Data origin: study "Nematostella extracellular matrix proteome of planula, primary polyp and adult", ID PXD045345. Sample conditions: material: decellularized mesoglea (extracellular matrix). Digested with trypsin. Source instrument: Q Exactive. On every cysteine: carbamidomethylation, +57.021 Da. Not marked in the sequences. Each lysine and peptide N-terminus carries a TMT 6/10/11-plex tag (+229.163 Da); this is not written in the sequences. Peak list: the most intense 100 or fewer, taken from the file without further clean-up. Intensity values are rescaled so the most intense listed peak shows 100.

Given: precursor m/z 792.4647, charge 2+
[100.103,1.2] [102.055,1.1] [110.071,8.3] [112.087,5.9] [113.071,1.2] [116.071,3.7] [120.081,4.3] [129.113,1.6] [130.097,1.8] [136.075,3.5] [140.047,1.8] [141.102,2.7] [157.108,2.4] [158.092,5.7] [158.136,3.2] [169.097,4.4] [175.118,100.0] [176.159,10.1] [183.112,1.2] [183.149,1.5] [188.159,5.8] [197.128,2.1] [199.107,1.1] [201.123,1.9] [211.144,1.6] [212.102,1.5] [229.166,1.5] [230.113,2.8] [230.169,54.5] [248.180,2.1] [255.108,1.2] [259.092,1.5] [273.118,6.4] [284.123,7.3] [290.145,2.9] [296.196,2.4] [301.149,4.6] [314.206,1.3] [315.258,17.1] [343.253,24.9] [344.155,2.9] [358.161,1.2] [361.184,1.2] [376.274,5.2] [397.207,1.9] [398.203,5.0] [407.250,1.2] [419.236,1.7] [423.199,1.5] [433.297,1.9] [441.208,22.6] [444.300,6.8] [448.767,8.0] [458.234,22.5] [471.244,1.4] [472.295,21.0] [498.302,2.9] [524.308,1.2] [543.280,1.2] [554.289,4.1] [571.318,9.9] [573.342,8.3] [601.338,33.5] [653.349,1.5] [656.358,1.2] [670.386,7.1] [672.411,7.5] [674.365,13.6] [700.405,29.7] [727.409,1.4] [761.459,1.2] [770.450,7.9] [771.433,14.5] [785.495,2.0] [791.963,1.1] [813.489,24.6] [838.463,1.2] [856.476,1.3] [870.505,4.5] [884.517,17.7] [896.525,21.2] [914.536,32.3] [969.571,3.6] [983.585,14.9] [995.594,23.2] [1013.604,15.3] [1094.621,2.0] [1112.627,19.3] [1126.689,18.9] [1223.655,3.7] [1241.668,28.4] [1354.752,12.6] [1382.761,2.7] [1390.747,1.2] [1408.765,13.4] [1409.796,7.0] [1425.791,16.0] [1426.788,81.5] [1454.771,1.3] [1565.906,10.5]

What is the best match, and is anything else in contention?
LEEVLTVLPADR
Confidence: 99%

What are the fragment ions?
102.055 is immonium E, 112.087 is immonium R-17, 129.113 is immonium R, 141.102 is int(PA-28), 157.108 is y1-18, 158.092 is y1-17, 169.097 is int(PA), 175.118 is y1, 183.112 is int(TV-18), 183.149 is int(LP-28), 201.123 is int(TV), 211.144 is int(LP), 230.169 is whole tag, 259.092 is int(EE), 273.118 is y2-17, 284.123 is int(PAD), 290.145 is y2, 296.196 is int(VLT-18), 314.206 is int(VLT), 315.258 is a1, 343.253 is b1, 344.155 is y3-17, 358.161 is int(EEV), 361.184 is y3, 397.207 is int(LPAD), 441.208 is y4-17, 444.300 is a2, 458.234 is y4, 471.244 is int(EEVL), 472.295 is b2, 554.289 is y5-17, 571.318 is y5, 573.342 is a3, 601.338 is b3, 670.386 is y6, 672.411 is a4, 700.405 is b4, 771.433 is y7, 785.495 is a5, 813.489 is b5, 884.517 is y8, 896.525 is b6-18, 914.536 is b6, 983.585 is y9, 995.594 is b7-18, 1013.604 is b7, 1094.621 is y10-18, 1112.627 is y10, 1126.689 is b8, 1223.655 is y11-18, 1241.668 is y11, 1409.796 is b11

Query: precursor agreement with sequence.
From the calculated m/z, 792.4639, an error of +1.0 ppm follows.

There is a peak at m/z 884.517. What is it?
You are looking at y8 at m/z 884.517, which corresponds to the last 8 residues (LTVLPADR), charge 1+.

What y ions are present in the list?
y1, y2, y3, y4, y5, y6, y7, y8, y9, y10 and y11.

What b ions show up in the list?
b1, b2, b3, b4, b5, b6, b7, b8 and b11.